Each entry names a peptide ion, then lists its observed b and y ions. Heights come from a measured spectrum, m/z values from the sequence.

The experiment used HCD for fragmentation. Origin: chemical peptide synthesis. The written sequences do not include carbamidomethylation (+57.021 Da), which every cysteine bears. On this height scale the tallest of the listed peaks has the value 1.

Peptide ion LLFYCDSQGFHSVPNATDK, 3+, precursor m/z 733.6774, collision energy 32
147.113	0.20 = y1
227.175	0.88 = b2
262.140	0.25 = y2
363.187	0.19 = y3
645.320	0.97 = y6
694.334	0.28 = y13++
744.389	0.15 = y7
751.847	0.30 = y14++
831.421	0.17 = y8
831.862	1.00 = y15++
913.394	0.55 = y16++
968.480	0.35 = y9
986.928	0.46 = y17++
1172.569	0.17 = y11

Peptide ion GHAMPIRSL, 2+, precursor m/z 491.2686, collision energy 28
110.071	0.02 = immonium H
132.102	0.01 = y1
195.088	0.85 = b2
219.134	0.01 = y2
266.125	0.61 = b3
293.190	0.01 = y5++
375.235	0.02 = y3
382.205	0.03 = b7++
397.165	0.15 = b4
425.721	0.01 = b8++
462.758	0.14 = y8++
488.319	0.02 = y4
494.218	0.01 = b5
585.372	0.73 = y5
607.302	0.01 = b6
716.412	0.46 = y6
763.403	0.01 = b7
787.449	1.00 = y7

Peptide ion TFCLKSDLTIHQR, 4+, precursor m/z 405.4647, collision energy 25
175.119	0.05 = y1
220.622	0.15 = y3++
249.123	0.06 = b2
277.164	0.07 = y4++
303.178	0.11 = y2
327.688	0.06 = y5++
366.540	0.01 = y9+++
384.230	0.13 = y6++
404.235	0.05 = y10+++
409.154	0.01 = b3
440.236	0.32 = y3
441.743	0.01 = y7++
457.578	0.91 = y11+++
483.242	0.02 = b8++
485.259	0.13 = y8++
506.601	1.00 = y12+++
549.307	0.17 = y9++
553.320	0.13 = y4
605.849	0.16 = y10++
654.368	0.08 = y5
685.864	0.07 = y11++
767.452	0.01 = y6
882.479	0.02 = y7
965.476	0.03 = b8
969.511	0.04 = y8

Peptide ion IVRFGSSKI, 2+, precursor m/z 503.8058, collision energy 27
132.102	0.15 = y1
213.160	0.11 = b2
260.197	0.15 = y2
347.229	0.03 = y3
369.261	0.12 = b3
438.259	0.58 = b8++
447.264	1.00 = y8++
516.329	0.03 = b4
573.351	0.09 = b5
638.351	0.04 = y6
660.383	0.25 = b6
747.415	0.97 = b7
794.452	0.13 = y7
875.510	0.34 = b8
893.520	0.17 = y8

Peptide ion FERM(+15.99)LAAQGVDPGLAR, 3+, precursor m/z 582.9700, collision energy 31
175.119	0.05 = y1
246.156	0.02 = y2
257.161	0.15 = y5++
277.118	0.01 = b2
290.631	0.01 = b4++
314.674	0.04 = y6++
347.173	0.03 = b5++
359.240	0.01 = y3
364.208	0.01 = y7++
382.692	0.06 = b6++
416.262	0.07 = y4
418.210	0.03 = b7++
433.219	0.01 = b3
456.749	0.01 = y9++
482.239	0.03 = b8++
510.750	0.06 = b9++
513.314	1.00 = y5
560.284	0.01 = b10++
580.255	0.03 = b4
617.798	0.01 = b11++
628.341	0.20 = y6
693.339	0.05 = b5
727.410	0.04 = y7
735.896	0.01 = y14++
764.376	0.13 = b6
784.431	0.22 = y8
800.417	0.01 = y15++
835.413	0.13 = b7
912.490	0.04 = y9
963.472	0.03 = b8
983.527	0.03 = y10
1020.493	0.06 = b9
1119.562	0.01 = b10
1234.589	0.01 = b11

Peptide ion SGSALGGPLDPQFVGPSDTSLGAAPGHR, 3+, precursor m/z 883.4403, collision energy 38
145.061	0.19 = b2
175.119	0.46 = y1
232.093	0.38 = b3
303.130	0.36 = b4
312.178	0.05 = y2
416.214	0.16 = b5
466.252	0.88 = y4
530.257	0.08 = b7
537.289	0.38 = y5
608.326	0.26 = y6
633.315	0.08 = y13++
665.348	0.91 = y7
711.360	0.08 = y15++
740.394	0.09 = b9
778.432	0.28 = y8
855.421	0.19 = b10
865.464	0.41 = y9
966.512	0.48 = y10
1080.532	0.12 = b12
1081.538	0.18 = y11
1168.571	0.17 = y12
1265.623	0.47 = y13
1322.645	1.00 = y14
1421.713	0.25 = y15
1568.782	0.18 = y16

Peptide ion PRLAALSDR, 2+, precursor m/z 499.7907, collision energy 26
175.119	0.97 = y1
254.161	0.27 = b2
367.245	0.03 = b3
490.262	0.17 = y4
509.319	0.05 = b5
561.299	0.04 = y5
622.404	0.12 = b6
632.336	0.11 = y6
745.420	0.35 = y7
824.462	1.00 = b8

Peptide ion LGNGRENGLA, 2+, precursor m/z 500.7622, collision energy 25
171.113	0.25 = b2
203.139	0.22 = y2
399.696	0.27 = b8++
415.709	0.15 = y8++
456.238	0.59 = b9++
716.369	0.15 = y7
741.364	0.25 = b7
798.385	1.00 = b8
830.411	0.41 = y8
887.433	0.48 = y9
911.469	0.16 = b9

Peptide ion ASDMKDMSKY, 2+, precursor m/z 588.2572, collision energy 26
159.076	0.45 = b2
182.081	0.49 = y1
274.103	0.56 = b3
310.176	0.34 = y2
386.189	0.03 = y6++
397.208	0.17 = y3
405.144	0.11 = b4
451.709	0.45 = y7++
497.720	1.00 = b9++
509.223	0.62 = y8++
528.249	0.37 = y4
533.239	0.10 = b5
552.739	0.80 = y9++
643.276	0.46 = y5
648.266	0.48 = b6
771.371	0.47 = y6
779.306	0.48 = b7
866.338	0.98 = b8
902.411	0.33 = y7
994.433	0.36 = b9
1017.438	0.39 = y8
1104.470	0.09 = y9

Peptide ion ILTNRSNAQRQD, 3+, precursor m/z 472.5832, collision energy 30
134.045	0.01 = y1
227.175	0.05 = b2
262.103	0.01 = y2
418.204	0.01 = y3
487.742	0.01 = y8++
544.763	0.05 = y9++
546.263	0.01 = y4
595.287	1.00 = y10++
617.300	0.01 = y5
651.829	0.54 = y11++
731.343	0.01 = y6
818.375	0.01 = y7

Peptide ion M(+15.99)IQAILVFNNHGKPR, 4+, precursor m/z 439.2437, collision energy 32
153.101	0.28 = y4+++
175.119	0.19 = y1
261.127	0.12 = b2
272.172	0.21 = y2
297.677	0.08 = y5++
354.699	0.06 = y6++
389.185	0.38 = b3
400.267	0.06 = y3
411.720	0.25 = y7++
457.288	0.32 = y4
460.222	0.54 = b4
485.254	1.00 = y8++
534.789	0.64 = y9++
573.307	0.19 = b5
591.331	0.27 = y10++
594.347	0.15 = y5
686.391	0.06 = b6
708.390	0.12 = y6
822.433	0.16 = y7
969.501	0.10 = y8

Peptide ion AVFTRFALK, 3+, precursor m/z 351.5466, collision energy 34
147.113	1.00 = y1
171.113	0.26 = b2
260.197	0.29 = y2
331.234	0.06 = y3
368.229	0.11 = y6++
441.763	0.32 = y7++
478.302	0.05 = y4
491.298	0.02 = y8++
634.404	0.12 = y5
722.398	0.13 = b6
735.451	0.40 = y6
882.520	0.14 = y7

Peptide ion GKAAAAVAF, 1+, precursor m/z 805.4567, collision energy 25
186.124	0.03 = b2
328.198	0.03 = b4
399.235	0.20 = b5
470.272	0.38 = b6
549.303	0.05 = y6
569.341	1.00 = b7
620.340	0.03 = y7
640.378	0.60 = b8